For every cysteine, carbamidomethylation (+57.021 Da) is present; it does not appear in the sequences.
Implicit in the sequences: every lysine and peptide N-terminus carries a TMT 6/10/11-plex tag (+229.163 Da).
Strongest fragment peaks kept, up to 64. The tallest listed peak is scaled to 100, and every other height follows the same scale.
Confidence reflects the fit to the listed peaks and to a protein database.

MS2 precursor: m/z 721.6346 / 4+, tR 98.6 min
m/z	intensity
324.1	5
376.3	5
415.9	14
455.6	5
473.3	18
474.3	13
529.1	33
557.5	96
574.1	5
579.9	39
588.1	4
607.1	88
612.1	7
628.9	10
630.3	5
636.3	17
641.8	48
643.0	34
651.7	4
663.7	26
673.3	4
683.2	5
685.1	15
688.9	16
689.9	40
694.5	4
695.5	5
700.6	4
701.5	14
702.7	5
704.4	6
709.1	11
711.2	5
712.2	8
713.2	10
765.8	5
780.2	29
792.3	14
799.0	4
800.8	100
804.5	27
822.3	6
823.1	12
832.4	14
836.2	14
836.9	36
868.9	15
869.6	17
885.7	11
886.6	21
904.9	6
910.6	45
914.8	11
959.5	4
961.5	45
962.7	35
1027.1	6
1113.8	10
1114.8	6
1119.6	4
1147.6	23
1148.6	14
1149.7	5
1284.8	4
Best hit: EDNLMEWHCNLVGPEKPK - very high
Formula: C119[13C]12H206N29[15N]3O36S2 | Mass error: +2.3 ppm | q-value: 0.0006 | From protein: Ubiquitinconjugating enzyme subfamily protein (PAPYR_6789, A0ABQ8UK41) | Organism: Paratrimastix pyriformis | Precursor neutral mass: 2882.509 Da | Peptide ends: one end was not made by the enzyme | Residues the ladder does not order: E1-L4, C9-N10
Peak assignments:
324.1	5	unknown
376.3	5	y1
415.9	14	y3^2
455.6	5	unknown
473.3	18	y2
474.3	13	unknown
529.1	33	y5^2
557.5	96	y6^2
574.1	5	unknown
579.9	39	y11^3
588.1	4	unknown
607.1	88	y7^2
612.1	7	unknown
628.9	10	unknown
630.3	5	unknown
636.3	17	unknown
641.8	48	y12^3
643.0	34	unknown
651.7	4	unknown
663.7	26	y8^2
673.3	4	unknown
683.2	5	unknown
685.1	15	y13^3
688.9	16	unknown
689.9	40	unknown
694.5	4	unknown
695.5	5	unknown
700.6	4	unknown
701.5	14	b4
702.7	5	unknown
704.4	6	unknown
709.1	11	unknown
711.2	5	unknown
712.2	8	unknown
713.2	10	unknown
765.8	5	unknown
780.2	29	b10^2
792.3	14	unknown
799.0	4	unknown
800.8	100	y10^2
804.5	27	unknown
822.3	6	unknown
823.1	12	unknown
832.4	14	b5
836.2	14	unknown
836.9	36	unknown
868.9	15	y11^2
869.6	17	unknown
885.7	11	unknown
886.6	21	unknown
904.9	6	unknown
910.6	45	unknown
914.8	11	b13^2
959.5	4	y4
961.5	45	b6
962.7	35	unknown
1027.1	6	unknown
1113.8	10	y6
1114.8	6	y6+i
1119.6	4	a7
1147.6	23	b7
1148.6	14	unknown
1149.7	5	unknown
1284.8	4	b8

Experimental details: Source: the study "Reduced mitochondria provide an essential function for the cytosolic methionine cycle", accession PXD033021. The origin of the sample is Paratrimastix pyriformis. Recorded for this sample: material: cells; tmt channels: differential centrifugation subcellular fractions (LOPIT). The digest was prepared with trypsin. Instrument and fragmentation method: Orbitrap Fusion, CID. Fragment tolerance: 0.5 m/z.